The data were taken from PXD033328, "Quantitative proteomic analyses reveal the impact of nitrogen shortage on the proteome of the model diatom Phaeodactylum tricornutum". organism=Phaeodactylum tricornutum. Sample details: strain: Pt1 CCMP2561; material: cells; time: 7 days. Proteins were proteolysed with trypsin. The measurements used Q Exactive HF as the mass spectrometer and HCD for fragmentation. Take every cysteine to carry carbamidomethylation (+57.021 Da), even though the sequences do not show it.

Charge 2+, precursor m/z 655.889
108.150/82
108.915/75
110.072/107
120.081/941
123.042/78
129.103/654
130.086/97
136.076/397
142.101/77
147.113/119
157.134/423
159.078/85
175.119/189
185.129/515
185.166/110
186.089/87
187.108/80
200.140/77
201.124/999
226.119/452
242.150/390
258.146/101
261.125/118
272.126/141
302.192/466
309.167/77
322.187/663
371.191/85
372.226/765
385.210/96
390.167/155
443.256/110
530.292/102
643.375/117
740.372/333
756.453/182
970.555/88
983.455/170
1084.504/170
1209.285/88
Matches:
#1 ALGVDVLISAPQK: 0.99
Chemical formula: C59H103N15O18
Calculated mass: 1309.7606 Da
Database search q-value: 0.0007
Taxon: Phaeodactylum tricornutum
Fragment ions:
372.226: y3
322.187: y6^2
129.103: y1-H2O
185.129: b2
157.134: a2
242.150: b3
756.453: y7
272.126: internal GVD
147.113: y1
643.375: y6
443.256: y4
530.292: y5
258.146: y2-NH3
130.086: y1-NH3
385.210: internal LGVD
970.555: y9
371.191: internal GVDV